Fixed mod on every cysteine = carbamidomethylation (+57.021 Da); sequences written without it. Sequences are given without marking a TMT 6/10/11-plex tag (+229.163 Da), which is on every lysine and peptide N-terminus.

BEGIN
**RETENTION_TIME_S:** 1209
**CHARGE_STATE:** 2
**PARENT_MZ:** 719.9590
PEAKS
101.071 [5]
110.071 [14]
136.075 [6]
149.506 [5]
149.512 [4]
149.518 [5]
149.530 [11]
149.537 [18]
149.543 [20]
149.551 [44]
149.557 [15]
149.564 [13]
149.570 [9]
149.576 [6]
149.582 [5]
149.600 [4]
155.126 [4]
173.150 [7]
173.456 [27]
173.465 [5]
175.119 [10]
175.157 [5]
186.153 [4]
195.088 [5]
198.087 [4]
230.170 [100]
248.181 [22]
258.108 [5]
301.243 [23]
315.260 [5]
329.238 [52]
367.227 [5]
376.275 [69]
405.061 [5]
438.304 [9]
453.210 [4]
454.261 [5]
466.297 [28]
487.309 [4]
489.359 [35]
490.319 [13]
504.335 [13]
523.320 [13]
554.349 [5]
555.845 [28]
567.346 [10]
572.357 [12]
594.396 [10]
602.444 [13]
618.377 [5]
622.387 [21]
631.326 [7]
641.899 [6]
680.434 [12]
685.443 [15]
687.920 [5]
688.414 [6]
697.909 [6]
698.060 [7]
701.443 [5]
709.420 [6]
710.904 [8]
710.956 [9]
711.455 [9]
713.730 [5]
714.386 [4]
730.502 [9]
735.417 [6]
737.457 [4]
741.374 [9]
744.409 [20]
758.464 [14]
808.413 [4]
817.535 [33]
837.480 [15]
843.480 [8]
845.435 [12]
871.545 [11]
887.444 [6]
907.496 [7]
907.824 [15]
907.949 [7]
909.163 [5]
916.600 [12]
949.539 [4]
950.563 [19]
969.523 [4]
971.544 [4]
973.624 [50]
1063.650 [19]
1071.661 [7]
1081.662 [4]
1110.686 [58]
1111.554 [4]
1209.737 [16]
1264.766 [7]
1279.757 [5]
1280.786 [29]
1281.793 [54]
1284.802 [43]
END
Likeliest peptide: VHGVSQLIK
Estimated confidence: 99%
Modifications: only the fixed ones
Elemental formula: C60[13C]8H117N15[15N]2O16
Calculated monoisotopic mass: 1437.9073 Da
Error: -2.7 ppm
Backbone bonds with an ion: 8 of 8
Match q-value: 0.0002
Taxon: Homo sapiens
Precursor neutral mass: 1437.903 Da
Order not shown by the fragments: none
Ions assigned: [(101.071, "Imm-Q"), (110.071, "Imm-H"), (230.170, "tag ion"), (301.243, "a1"), (329.238, "b1"), (376.275, "y1"), (438.304, "a2"), (466.297, "b2"), (489.359, "y2"), (523.320, "b3"), (555.845, "y8²⁺"), (594.396, "a4"), (602.444, "y3"), (622.387, "b4"), (709.420, "b5"), (710.956, "precursor-H2O²⁺"), (711.455, "precursor-H2O²⁺ isotope"), (730.502, "y4"), (817.535, "y5"), (837.480, "b6"), (916.600, "y6"), (950.563, "b7"), (973.624, "y7"), (1063.650, "b8"), (1110.686, "y8")]

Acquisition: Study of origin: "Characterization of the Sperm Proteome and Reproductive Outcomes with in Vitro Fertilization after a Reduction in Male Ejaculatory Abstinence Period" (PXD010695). Sample origin: Homo sapiens. Experimental condition: material: sperm from semen; clinical group: normal. Enzyme used for proteolysis: trypsin. The instrument in this experiment was Orbitrap Fusion; ions were fragmented by HCD.